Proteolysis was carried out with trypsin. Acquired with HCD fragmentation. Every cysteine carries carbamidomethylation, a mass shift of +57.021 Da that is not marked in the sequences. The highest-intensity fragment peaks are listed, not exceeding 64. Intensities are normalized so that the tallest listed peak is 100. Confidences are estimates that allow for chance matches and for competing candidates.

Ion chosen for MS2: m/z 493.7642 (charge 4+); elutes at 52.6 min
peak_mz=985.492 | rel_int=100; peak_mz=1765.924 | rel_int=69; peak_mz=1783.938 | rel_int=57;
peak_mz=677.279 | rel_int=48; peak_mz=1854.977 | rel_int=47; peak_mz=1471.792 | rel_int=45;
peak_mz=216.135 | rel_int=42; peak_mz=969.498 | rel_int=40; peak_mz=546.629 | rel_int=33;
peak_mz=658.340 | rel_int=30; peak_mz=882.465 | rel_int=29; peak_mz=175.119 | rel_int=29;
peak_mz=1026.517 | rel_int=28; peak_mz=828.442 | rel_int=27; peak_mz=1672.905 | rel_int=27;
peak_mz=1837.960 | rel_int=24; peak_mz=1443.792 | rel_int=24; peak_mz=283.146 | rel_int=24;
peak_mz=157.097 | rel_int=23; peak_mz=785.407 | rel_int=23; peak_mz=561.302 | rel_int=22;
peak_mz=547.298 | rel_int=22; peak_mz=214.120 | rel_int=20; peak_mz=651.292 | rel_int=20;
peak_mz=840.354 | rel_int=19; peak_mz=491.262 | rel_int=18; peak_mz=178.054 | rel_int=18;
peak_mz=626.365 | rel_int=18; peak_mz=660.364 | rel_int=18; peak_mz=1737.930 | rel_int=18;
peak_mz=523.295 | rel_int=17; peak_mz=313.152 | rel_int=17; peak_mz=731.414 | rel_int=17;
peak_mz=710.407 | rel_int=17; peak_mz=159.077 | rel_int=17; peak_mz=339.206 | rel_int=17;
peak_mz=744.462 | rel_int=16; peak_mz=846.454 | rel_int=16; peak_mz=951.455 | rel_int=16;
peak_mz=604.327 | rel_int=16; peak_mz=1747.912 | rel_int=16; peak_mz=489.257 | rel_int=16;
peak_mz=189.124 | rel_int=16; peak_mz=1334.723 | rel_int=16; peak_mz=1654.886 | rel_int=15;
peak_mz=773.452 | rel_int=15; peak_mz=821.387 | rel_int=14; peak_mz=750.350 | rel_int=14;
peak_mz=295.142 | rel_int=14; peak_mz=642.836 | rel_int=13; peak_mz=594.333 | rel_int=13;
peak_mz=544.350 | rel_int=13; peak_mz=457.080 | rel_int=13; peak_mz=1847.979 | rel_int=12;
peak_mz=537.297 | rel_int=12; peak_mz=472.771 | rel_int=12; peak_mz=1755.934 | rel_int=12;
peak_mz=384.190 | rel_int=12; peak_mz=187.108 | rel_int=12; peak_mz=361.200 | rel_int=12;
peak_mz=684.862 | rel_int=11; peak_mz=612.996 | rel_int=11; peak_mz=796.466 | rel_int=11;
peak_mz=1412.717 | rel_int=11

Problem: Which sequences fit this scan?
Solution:
1. GVSKPLQPHTAAFHPSQAV (0.99)

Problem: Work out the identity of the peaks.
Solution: 1765.924 (b17-H2O+); 1783.938 (b17+); 1854.977 (b18+); 1471.792 (b14+); 216.135 (a3+); 828.442 (b16++); 1837.960 (b18-NH3+); 1443.792 (a14+); 157.097 (b2+); 785.407 (y7+); 491.262 (b14+++); 523.295 (b10++); 313.152 (int PSQ); 339.206 (int PLQ); 489.257 (parent-H2O++++); 189.124 (y2+); 1334.723 (b13+); 295.142 (int PSQ-H2O); 594.333 (b12++); 472.771 (b9++); 1755.934 (a17+); 384.190 (y7-H2O++)

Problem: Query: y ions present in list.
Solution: y2 and y7.